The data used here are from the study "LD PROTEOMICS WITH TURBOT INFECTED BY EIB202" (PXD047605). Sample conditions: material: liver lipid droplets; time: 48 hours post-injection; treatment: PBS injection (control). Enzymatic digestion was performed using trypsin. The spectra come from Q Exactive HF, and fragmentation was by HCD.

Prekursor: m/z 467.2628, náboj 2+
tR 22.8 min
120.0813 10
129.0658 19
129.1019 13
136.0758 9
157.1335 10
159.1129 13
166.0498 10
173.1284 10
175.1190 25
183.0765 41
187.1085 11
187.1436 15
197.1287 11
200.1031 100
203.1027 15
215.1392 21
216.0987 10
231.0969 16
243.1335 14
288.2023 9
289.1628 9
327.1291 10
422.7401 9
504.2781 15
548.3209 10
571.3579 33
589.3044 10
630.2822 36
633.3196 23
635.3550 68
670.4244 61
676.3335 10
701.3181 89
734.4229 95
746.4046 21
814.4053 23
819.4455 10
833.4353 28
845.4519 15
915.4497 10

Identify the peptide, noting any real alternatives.
AQVSLM(ox)IR
Confidence in the match: firm, 99%

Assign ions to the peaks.
y1 +R (175.1190) | y2 +I (288.2023) | y4 +LM(ox) (548.3209) | y5 +S (635.3550) | y6 +V (734.4229) | b2 +AQ (200.1031) | y5-CH4SO (571.3579) | y6-CH4SO (670.4244) | y7-NH3 (845.4519) | y7-H2O++ (422.7401) | b2-NH3 (183.0765)

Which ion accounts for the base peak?
The peak at m/z 200.1031 is assigned to b2, which represents the first 2 residues (AQ), charge 1+.

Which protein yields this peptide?
Prohibitin (F2P81_000055, A0A6A4TWK0), residues 179 to 186; it is shared, with other genes numbering 1.